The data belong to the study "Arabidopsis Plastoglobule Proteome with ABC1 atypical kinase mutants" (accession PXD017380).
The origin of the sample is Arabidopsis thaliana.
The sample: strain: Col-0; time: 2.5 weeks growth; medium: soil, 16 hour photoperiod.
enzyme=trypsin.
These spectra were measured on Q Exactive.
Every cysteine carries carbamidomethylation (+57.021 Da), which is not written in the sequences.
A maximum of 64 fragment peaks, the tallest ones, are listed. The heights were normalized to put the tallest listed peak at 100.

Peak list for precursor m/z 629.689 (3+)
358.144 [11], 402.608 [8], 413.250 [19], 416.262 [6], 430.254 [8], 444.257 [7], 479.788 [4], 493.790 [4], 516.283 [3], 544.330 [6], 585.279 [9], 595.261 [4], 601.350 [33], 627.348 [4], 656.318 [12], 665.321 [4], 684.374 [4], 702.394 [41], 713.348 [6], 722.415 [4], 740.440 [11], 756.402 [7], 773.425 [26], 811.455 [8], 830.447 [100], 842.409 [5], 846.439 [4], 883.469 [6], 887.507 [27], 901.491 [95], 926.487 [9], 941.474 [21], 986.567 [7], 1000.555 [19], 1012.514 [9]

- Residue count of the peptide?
  Length: 19 residues.

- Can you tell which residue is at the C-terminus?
  Arginine (R)

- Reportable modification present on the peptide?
  No.

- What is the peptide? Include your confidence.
    KKDPGTIFVAGATGQAGIR (almost certain, 99%)

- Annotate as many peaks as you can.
  - y4+, 416.262
- y5+ +Q, 544.330
- y6+ +G, 601.350
- y7+ +T, 702.394
- y8+ +A, 773.425
- y9+ +G, 830.447
- y10+ +A, 901.491
- y11+ +V, 1000.555
- b6+, 627.348
- b7+ +I, 740.440
- b8+ +F, 887.507
- b8++, 444.257
- b9+ +V, 986.567
- b9++, 493.790
- y7-H2O+, 684.374
- y8-NH3+, 756.402
- y10-H2O+, 883.469
- b7-H2O+, 722.415
- internal PGTIF, 516.283